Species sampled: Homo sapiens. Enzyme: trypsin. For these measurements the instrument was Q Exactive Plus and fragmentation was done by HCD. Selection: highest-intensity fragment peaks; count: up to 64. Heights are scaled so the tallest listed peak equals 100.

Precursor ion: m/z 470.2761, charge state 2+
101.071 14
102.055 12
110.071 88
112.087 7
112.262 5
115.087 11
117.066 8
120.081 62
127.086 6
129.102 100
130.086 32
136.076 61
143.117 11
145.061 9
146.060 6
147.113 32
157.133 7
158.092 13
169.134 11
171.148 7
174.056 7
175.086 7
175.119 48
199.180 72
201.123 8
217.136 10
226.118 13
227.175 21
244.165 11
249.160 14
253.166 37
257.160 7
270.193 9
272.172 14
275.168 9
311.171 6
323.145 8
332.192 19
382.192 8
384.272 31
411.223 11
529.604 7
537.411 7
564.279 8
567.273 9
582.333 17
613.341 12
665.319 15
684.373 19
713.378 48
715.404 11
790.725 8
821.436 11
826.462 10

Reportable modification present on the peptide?
No modifications to list.

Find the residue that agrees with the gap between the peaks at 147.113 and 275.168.
The observed gap, 128.055, agrees with the residue mass of glutamine (Q), 128.059.

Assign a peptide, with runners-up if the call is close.
1. LLMLHGQK, 99%

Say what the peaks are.
imm Q 101.07
imm H 110.07
y_1-H2O 129.10
y_1-NH3 130.09
y_1 147.11
a_2 199.18
b_2 227.18
y_2-H2O 257.16
y_2 275.17
HGQ internal 323.15
y_3 332.19
MLH internal 382.19
y_5 582.33
y_6 713.38
y_7 826.46

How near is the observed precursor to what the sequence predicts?
The computed m/z is 470.2759; the error is therefore +0.5 ppm.

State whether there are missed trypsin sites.
No missed sites.